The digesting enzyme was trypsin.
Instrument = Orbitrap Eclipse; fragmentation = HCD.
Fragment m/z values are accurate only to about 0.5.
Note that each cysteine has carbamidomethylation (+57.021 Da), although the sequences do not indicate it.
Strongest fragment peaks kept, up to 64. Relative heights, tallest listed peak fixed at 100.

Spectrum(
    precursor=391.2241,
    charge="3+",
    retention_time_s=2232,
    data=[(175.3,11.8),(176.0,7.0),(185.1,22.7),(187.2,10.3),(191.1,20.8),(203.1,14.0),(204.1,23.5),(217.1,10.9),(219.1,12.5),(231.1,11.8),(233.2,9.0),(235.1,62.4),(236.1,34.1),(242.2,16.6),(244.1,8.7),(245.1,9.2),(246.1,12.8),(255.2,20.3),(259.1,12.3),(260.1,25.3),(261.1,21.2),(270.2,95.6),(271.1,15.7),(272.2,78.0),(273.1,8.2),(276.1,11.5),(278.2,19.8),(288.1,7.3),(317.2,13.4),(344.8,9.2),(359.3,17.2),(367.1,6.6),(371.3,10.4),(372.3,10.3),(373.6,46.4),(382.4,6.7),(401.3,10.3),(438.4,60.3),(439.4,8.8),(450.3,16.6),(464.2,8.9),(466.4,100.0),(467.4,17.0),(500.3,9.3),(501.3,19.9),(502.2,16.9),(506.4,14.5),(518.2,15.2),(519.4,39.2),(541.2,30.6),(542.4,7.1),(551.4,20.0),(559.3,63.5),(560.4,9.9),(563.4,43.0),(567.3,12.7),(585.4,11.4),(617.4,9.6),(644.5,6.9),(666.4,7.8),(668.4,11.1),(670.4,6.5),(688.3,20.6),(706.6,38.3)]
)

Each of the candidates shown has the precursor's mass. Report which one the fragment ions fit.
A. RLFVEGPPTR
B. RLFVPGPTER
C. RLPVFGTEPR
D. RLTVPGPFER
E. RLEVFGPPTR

Chosen: C (RLPVFGTEPR). How many b and y ions does each candidate match? 7 for A, 7 for B, 11 for C, 6 for D and 6 for E.

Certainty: confident
Peak labels: 272.2: y2+, 401.3: y3+, 502.2: y4+, 559.3: y5+, 270.2: b2+, 367.1: b3+, 466.4: b4+, 670.4: b6+, 255.2: y2-NH3+, 242.2: a2+, 467.4: b4+ 13C, 560.4: y5+ 13C